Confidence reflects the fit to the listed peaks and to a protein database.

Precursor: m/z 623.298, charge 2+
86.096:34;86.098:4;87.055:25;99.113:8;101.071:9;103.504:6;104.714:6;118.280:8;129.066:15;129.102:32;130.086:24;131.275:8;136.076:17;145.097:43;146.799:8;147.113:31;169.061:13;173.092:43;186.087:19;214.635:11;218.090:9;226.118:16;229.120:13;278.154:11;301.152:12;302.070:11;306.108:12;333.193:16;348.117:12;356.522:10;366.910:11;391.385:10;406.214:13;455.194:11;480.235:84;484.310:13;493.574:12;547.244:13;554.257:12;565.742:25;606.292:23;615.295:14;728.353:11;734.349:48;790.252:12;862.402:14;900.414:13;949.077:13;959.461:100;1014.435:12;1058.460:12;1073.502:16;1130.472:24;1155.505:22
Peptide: TANPQQAEQMK (confidence 0.99)
Modified residues: none | Chemical formula: C50H84N16O19S | Theoretical neutral mass: 1244.5819 Da | Matched intensity: 55% | Cleavages seen: 8 of 10 | Observed mass: 1244.581 Da
Explained peaks:
m/z 87.055: N immonium
m/z 101.071: Q immonium
m/z 129.102: y1-H2O
m/z 130.086: y1-NH3
m/z 145.097: a2
m/z 147.113: y1
m/z 173.092: b2
m/z 186.087: internal-AN
m/z 226.118: internal-PQ
m/z 278.154: y2
m/z 406.214: y3
m/z 480.235: y8++
m/z 554.257: internal-PQQAE
m/z 606.292: y5
m/z 734.349: y6
m/z 862.402: y7
m/z 959.461: y8
m/z 1073.502: y9

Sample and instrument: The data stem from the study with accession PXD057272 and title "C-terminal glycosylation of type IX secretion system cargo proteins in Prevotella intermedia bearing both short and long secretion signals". This sample is of Prevotella intermedia ATCC 25611 = DSM 20706 origin. Sample details: strain: ATCC 25611; medium: brain-heart infusion and tryptic soy broth with hemin, vitamin K and cysteine; time: 24 h growth. enzyme=trypsin. Data were collected on Orbitrap Fusion Lumos.